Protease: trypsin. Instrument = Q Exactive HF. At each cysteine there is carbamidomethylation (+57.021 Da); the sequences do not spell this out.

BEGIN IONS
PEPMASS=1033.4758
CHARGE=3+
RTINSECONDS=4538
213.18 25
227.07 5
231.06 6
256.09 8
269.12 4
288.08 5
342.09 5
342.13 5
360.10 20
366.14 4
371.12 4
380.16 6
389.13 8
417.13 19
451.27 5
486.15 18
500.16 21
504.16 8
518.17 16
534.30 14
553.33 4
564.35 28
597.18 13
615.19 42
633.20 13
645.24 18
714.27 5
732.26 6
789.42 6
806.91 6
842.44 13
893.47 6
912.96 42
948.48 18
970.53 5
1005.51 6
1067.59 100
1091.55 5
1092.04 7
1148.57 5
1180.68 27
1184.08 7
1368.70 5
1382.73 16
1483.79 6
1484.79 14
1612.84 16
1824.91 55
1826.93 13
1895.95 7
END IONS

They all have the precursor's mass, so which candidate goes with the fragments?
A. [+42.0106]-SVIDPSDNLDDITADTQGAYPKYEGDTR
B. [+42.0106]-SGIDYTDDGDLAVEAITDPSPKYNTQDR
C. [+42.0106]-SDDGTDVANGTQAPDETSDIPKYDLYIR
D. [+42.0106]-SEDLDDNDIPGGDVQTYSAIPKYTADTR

Select C ([+42.0106]-SDDGTDVANGTQAPDETSDIPKYDLYIR).

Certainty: firm
Matched peaks: 1067.59 = y8 | 1824.91 = y15 | 912.96 = y15++ | 615.19 = b6-H2O | 564.35 = y4 | 1180.68 = y9 | 500.16 = b5-H2O | 360.10 = b3 | 417.13 = b4 | 645.24 = int PDETSD | 948.48 = y16++ | 1382.73 = y11 | 1612.84 = y13 | 518.17 = b5 | 534.30 = y8++ | 842.44 = y6 | 633.20 = b6 | 389.13 = a4 | 1895.95 = y16 | 1184.08 = y21++ | 1483.79 = y12 | 806.91 = y13++ | 732.26 = b7 | 231.06 = int DD | 714.27 = b7-H2O | 288.08 = int DDG | 1091.55 = y19++ | 227.07 = b2-H2O | 970.53 = y7 | 342.09 = b3-H2O | 342.13 = int PDE | 1148.57 = y20++ | 451.27 = y3